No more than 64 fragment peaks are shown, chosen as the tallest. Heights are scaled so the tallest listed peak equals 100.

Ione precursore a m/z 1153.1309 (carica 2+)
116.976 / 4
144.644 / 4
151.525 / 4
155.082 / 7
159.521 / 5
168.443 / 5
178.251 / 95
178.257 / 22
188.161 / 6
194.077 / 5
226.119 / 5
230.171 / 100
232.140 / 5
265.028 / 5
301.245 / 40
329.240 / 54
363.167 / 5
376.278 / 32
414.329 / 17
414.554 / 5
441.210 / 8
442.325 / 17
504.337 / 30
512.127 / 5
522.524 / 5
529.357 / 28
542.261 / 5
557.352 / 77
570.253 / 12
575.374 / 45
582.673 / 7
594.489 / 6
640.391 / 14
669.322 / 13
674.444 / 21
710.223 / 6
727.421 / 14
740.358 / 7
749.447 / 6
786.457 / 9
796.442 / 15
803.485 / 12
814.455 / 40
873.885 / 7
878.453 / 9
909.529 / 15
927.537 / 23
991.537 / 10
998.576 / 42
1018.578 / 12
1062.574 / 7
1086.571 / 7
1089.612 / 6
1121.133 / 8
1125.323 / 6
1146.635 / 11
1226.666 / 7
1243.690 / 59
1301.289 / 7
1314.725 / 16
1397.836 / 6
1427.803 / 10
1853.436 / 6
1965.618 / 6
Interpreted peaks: 376.28 is y1 +K(tmt); 504.34 is y2 +Q; 575.37 is y3 +A; 674.44 is y4 +V; 803.49 is y5 +E; 1018.58 is y7 +SQ; 1089.61 is y8 +A; 1146.64 is y9 +G; 1243.69 is y10 +P; 1314.73 is y11 +A; 1427.80 is y12 +I; 329.24 is b1 +(tmt)-V; 442.33 is b2 +I; 557.35 is b3 +D; 878.45 is b6 +M(ox)SS; 991.54 is b7 +I; 1062.57 is b8 +A; 786.46 is y5-NH3; 1226.67 is y10-NH3; 640.39 is b4-CH4SO; 727.42 is b5-CH4SO; 814.46 is b6-CH4SO; 927.54 is b7-CH4SO; 998.58 is b8-CH4SO; 301.25 is a1; 414.33 is a2; 529.36 is a3; 1121.13 is precursor-CH4SO(2+); 155.08 is internal-PG; 226.12 is internal-APG; 441.21 is internal-PGASQ; 570.25 is internal-PGASQE; 230.17 is whole tag
Best hit: (tmt)-VIDM(ox)SSIAPGASQEVAQK(tmt)
Match probability: 0.99
Modifications: a TMT 6/10/11-plex tag on the N-terminus, oxidation on M4 and a TMT 6/10/11-plex tag on K18 | Calculated monoisotopic mass: 2304.2401 Da | Share of listed intensity explained: 72% | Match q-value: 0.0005 | Organism: Desulfitobacterium hafniense | Neutral mass: 2304.247 Da | Specificity: one end was not made by the enzyme

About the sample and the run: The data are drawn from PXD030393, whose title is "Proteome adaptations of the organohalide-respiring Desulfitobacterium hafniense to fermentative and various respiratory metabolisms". The sample was prepared from Desulfitobacterium hafniense DCB-2. Sample details: strain: DCB-2; material: cells; extract: OFF-Gel peptide fraction; fraction: 01. For digestion, trypsin was used. Tandem mass spectra were obtained on Orbitrap Fusion Lumos by means of HCD fragmentation.